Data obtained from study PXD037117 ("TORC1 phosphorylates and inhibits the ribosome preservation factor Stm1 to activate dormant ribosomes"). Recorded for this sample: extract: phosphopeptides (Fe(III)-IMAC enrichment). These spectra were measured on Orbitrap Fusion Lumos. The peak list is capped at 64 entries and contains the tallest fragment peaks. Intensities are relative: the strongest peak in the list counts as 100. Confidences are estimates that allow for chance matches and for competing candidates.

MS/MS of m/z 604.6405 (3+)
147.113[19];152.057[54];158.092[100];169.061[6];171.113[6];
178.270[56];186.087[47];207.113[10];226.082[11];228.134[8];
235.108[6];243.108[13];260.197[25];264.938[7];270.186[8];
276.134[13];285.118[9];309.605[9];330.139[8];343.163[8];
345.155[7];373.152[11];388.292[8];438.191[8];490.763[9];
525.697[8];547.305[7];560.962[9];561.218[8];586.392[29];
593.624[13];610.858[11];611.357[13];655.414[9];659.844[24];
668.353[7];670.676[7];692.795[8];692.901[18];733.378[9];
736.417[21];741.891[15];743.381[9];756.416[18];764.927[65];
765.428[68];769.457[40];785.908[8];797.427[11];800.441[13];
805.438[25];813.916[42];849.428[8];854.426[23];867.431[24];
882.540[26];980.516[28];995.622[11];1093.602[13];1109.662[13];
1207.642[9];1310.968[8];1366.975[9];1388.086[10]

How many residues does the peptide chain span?
Peptide length = 16 residues.

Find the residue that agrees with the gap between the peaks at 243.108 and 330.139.
The difference is 87.031, which corresponds to serine (S), residue mass 87.032.

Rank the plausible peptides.
NAGSFQNLLNS[Phospho]PTKLK, probability 98%

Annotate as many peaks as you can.
147.113 (y1); 260.197 (y2); 388.292 (y3); 586.392 (y5); 867.431 (y7); 980.516 (y8); 490.763 (y8++); 1093.602 (y9); 547.305 (y9++); 1207.642 (y10); 668.353 (y11++); 741.891 (y12++); 813.916 (y14++); 849.428 (y15++); 186.087 (b2); 243.108 (b3); 330.139 (b4); 655.414 (y6-H3PO4); 769.457 (y7-H3PO4); 882.540 (y8-H3PO4); 995.622 (y9-H3PO4); 1109.662 (y10-H3PO4); 659.844 (y11-NH3++); 692.901 (y12-H3PO4++); 733.378 (y12-NH3++); 736.417 (y13-H3PO4++); 764.927 (y14-H3PO4++); 800.441 (y15-H3PO4++); 169.061 (b2-NH3); 226.082 (b3-NH3); 158.092 (a2); 207.113 (int. SF-CO); 228.134 (int. NL); 235.108 (int. SF); 276.134 (int. FQ); 765.428 (y14-H3PO4++ isotope)

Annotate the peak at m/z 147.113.
For m/z 147.113, the assignment is y1: the last residue (K), charge 1+.

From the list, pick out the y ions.
y1, y2, y3, y5, y7, y8, y9, y10, y11, y12, y14 and y15.

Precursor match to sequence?
Against the calculated m/z of 604.6399, the error is +1.0 ppm.